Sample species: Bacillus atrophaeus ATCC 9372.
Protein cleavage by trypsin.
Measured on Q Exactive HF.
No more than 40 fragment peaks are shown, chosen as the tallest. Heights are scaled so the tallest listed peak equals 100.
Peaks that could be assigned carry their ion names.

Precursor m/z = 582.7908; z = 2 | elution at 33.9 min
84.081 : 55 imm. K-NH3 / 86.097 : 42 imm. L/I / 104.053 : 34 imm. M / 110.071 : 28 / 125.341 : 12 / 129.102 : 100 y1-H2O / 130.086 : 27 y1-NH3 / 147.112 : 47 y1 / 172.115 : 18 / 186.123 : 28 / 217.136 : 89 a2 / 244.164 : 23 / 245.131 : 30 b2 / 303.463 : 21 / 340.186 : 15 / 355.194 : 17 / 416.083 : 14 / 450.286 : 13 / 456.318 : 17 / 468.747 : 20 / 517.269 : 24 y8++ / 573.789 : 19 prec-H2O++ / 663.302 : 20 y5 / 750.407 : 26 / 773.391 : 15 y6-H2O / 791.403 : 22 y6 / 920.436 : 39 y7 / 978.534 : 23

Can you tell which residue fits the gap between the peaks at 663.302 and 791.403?
The separation is 128.101, consistent with lysine (K) at residue mass 128.095.

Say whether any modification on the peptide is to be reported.
No modification to report.

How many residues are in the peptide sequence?
It has 9 residues.

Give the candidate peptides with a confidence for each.
MLEKENWSK (almost certain, 99%)

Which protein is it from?
UPF0354 protein BATR1942_12720 (BATR1942_12720, A0ABN3ZEP5), residues 137 to 145.

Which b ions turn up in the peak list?
b2.

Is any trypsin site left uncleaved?
Uncut after K4; total 1.